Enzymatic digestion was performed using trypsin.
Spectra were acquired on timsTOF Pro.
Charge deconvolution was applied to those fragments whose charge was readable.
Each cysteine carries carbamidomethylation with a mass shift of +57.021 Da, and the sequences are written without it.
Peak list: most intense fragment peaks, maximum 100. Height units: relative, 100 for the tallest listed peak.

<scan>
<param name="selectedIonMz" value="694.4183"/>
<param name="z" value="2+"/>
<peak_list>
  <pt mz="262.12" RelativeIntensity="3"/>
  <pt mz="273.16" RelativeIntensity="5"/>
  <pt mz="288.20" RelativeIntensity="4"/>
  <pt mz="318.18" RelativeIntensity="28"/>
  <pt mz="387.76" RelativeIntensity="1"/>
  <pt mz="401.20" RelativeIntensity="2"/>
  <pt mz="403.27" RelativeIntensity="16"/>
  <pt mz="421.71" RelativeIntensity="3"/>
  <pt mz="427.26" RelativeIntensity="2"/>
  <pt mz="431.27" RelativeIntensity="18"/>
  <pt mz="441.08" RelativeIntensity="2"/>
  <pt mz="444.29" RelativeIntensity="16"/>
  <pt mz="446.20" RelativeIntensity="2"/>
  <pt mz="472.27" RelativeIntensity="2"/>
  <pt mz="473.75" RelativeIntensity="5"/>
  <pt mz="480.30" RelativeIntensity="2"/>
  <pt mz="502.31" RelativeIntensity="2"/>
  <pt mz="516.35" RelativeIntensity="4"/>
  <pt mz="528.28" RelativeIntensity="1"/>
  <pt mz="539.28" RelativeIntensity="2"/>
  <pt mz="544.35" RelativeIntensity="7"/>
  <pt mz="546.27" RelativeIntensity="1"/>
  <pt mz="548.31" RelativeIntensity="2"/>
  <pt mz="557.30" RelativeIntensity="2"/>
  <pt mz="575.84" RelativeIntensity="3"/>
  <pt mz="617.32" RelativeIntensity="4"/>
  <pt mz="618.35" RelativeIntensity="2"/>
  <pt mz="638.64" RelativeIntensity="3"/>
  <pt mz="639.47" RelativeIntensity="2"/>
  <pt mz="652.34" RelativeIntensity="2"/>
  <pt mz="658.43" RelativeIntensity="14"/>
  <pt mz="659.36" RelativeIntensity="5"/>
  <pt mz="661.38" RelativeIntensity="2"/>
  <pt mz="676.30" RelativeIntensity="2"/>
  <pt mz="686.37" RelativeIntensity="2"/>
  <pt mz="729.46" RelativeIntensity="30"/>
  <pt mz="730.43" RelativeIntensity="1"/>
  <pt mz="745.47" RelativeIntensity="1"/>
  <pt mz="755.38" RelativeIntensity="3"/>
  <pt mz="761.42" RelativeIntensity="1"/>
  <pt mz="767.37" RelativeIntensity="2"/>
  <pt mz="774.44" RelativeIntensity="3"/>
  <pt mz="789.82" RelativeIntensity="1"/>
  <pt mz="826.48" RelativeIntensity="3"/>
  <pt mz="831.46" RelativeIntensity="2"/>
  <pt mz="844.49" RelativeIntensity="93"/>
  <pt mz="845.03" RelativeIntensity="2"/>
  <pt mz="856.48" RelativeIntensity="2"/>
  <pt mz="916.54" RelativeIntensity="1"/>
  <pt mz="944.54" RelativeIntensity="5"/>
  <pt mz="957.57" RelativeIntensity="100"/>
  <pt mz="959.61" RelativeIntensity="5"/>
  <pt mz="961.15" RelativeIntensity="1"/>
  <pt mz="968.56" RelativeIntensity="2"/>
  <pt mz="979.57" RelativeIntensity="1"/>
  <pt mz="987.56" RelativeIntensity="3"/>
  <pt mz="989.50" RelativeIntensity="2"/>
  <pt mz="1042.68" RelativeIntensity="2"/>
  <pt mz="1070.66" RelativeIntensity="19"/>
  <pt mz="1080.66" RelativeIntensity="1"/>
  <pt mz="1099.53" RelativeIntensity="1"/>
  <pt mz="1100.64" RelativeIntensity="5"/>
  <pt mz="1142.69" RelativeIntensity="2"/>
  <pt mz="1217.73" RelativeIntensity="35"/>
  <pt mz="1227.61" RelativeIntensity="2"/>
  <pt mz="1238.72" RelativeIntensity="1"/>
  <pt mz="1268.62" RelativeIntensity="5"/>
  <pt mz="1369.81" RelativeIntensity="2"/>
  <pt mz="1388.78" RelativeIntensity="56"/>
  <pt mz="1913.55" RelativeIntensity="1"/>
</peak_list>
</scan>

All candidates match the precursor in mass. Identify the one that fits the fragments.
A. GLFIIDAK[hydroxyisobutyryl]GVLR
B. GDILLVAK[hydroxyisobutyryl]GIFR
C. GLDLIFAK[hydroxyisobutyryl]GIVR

Answer: A
Matched ions (b and y): 13 for A, 0 for B and 6 for C.

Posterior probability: 0.90
Interpreted peaks:
mz,ion
288.20,y2
318.18,b3
401.20,DAK[hydroxyisobutyryl] internal
403.27,a4
431.27,b4
444.29,y4
544.35,b5
658.43,y5
729.46,y6
826.48,y7-H2O
844.49,y7
944.54,b8
957.57,y8
1070.66,y9
1100.64,b10
1217.73,y10